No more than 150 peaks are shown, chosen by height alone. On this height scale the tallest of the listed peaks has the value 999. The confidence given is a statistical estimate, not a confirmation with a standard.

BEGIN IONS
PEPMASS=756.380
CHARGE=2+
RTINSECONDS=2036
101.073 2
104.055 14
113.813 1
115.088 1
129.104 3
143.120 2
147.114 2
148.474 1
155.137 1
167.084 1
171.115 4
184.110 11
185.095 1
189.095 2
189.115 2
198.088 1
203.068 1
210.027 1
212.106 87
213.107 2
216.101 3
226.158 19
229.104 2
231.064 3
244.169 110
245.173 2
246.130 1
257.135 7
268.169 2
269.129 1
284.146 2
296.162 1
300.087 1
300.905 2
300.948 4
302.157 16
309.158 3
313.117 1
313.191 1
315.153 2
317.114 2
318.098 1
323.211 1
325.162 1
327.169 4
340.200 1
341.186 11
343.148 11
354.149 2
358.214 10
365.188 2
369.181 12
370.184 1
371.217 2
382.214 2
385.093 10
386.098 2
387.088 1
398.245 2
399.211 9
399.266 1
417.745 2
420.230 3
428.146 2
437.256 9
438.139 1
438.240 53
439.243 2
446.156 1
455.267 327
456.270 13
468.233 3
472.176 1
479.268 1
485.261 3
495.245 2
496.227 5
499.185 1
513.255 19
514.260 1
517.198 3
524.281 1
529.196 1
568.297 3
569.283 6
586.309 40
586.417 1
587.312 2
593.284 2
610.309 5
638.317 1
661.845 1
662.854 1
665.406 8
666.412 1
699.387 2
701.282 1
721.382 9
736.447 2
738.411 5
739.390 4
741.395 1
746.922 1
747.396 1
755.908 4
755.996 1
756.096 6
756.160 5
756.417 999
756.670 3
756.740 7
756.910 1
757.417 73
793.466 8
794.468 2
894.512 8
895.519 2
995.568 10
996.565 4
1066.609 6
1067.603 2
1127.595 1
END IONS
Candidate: DDSQATTGAPLGPGPK (favoured); or DDSQATTGAPLPGGPK (outside chance)
Observed mass: 1510.745 Da
Interpreted peaks (top candidate): 147.114 -> y(1) +K, 244.169 -> y(2) +P, 398.245 -> y(4) +PG, 455.267 -> y(5) +G, 665.406 -> y(7) +PL, 736.447 -> y(8) +A, 793.466 -> y(9) +G, 894.512 -> y(10) +T, 995.568 -> y(11) +T, 1066.609 -> y(12) +A, 231.064 -> b(2) +DD, 318.098 -> b(3) +S, 446.156 -> b(4) +Q, 517.198 -> b(5) +A, 129.104 -> y(1)-18, 226.158 -> y(2)-18, 438.240 -> y(5)-17, 300.087 -> b(3)-18, 428.146 -> b(4)-18, 499.185 -> b(5)-18, 701.282 -> b(7)-18, 203.068 -> a(2), 143.120 -> LG-28 internal, 171.115 -> LG internal, 198.088 -> SQ-18 internal, 212.106 -> GPG internal, 216.101 -> SQ internal, 268.169 -> PLG internal, 309.158 -> GPGP internal, 327.169 -> TGAP internal, 101.073 -> immonium Q, 213.107 -> GPG internal 13C, 245.173 -> y(2) 13C, 439.243 -> y(5)-17 13C, 456.270 -> y(5) 13C, 666.412 -> y(7) 13C, 794.468 -> y(9) 13C, 895.519 -> y(10) 13C, 996.565 -> y(11) 13C

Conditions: The sample: material: bacterial cells; medium: meat simulation medium; time: exponential growth phase. Peptides were produced with trypsin as the protease. The instrument was Q Exactive HF-X, and the fragmentation method was HCD.